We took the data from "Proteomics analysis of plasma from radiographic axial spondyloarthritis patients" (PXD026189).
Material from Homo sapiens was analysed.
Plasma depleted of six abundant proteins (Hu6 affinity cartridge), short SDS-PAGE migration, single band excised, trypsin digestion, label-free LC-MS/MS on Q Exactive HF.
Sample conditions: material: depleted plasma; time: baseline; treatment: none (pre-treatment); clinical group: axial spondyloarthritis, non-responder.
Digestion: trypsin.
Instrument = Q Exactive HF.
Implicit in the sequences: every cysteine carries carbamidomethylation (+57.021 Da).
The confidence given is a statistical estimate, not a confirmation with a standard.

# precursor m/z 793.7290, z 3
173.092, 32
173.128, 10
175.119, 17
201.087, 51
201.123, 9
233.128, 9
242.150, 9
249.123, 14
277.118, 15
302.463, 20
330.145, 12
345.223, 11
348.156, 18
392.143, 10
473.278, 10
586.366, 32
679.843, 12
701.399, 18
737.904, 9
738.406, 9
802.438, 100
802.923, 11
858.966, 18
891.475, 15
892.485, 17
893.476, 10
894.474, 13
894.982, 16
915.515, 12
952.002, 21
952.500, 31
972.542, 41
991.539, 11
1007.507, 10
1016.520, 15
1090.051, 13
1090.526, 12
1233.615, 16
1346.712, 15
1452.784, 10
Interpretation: AEFQ[Deamidated]DALEKLNM[Oxidation]GITDLQGLR (0.35)
Observed mass: 2378.165 Da
Peak identities:
m/z 175.119: y1+ +R
m/z 345.223: y3+ +GL
m/z 473.278: y4+ +Q
m/z 586.366: y5+ +L
m/z 701.399: y6+ +D
m/z 802.438: y7+ +T
m/z 915.515: y8+ +I
m/z 972.542: y9+ +G
m/z 1233.615: y11+ +NM[Oxidation]
m/z 1346.712: y12+ +L
m/z 737.904: y13++ +K
m/z 858.966: y15++ +LE
m/z 894.474: y16++ +A
m/z 952.002: y17++ +D
m/z 1016.520: y18++ +Q[Deamidated]
m/z 1090.051: y19++ +F
m/z 201.087: b2+ +AE
m/z 348.156: b3+ +F
m/z 1007.507: y18-H2O++
m/z 330.145: b3-H2O+
m/z 173.092: a2+
m/z 242.150: LQ internal
m/z 249.123: EF-CO internal
m/z 277.118: EF internal
m/z 392.143: FQ[Deamidated]D internal
m/z 738.406: y13++ M+1
m/z 894.982: y16++ M+1
m/z 952.500: y17++ M+1